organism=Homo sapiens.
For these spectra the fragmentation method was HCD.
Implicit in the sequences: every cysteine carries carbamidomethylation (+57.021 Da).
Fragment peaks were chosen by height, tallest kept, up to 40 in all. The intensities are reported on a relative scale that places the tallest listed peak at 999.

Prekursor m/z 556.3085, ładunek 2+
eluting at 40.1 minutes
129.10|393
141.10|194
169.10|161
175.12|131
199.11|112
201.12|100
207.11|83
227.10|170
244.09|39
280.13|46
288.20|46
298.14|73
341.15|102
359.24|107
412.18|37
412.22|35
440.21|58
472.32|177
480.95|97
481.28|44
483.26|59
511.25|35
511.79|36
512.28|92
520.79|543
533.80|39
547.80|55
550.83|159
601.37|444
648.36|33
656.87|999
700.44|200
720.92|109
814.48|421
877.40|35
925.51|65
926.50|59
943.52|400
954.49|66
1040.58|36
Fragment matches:
m/z 520.79: y9(2+)
m/z 601.37: y5
m/z 814.48: y7
m/z 943.52: y8
m/z 700.44: y6
m/z 141.10: a2
m/z 472.32: y4
m/z 227.10: PE internal
m/z 169.10: b2
m/z 175.12: y1
m/z 199.11: PE-CO internal
m/z 359.24: y3
m/z 341.15: PEN internal
m/z 512.28: y9-NH3(2+)
m/z 298.14: b3
m/z 925.51: y8-H2O
m/z 926.50: y8-NH3
m/z 483.26: a5
m/z 440.21: PENV internal
m/z 547.80: p-NH3(2+)
m/z 280.13: b3-H2O
m/z 288.20: y2
m/z 244.09: EN internal
m/z 412.18: b4
m/z 1040.58: y9
m/z 511.79: y9-H2O(2+)
m/z 511.25: b5
Proposed peptide: APENVELALR
Confidence: very strong, 99%
Close rivals: nothing close
Theoretical neutral mass: 1110.6033 Da; Backbone bonds with an ion: 9 of 9; Stretches of unproven order: none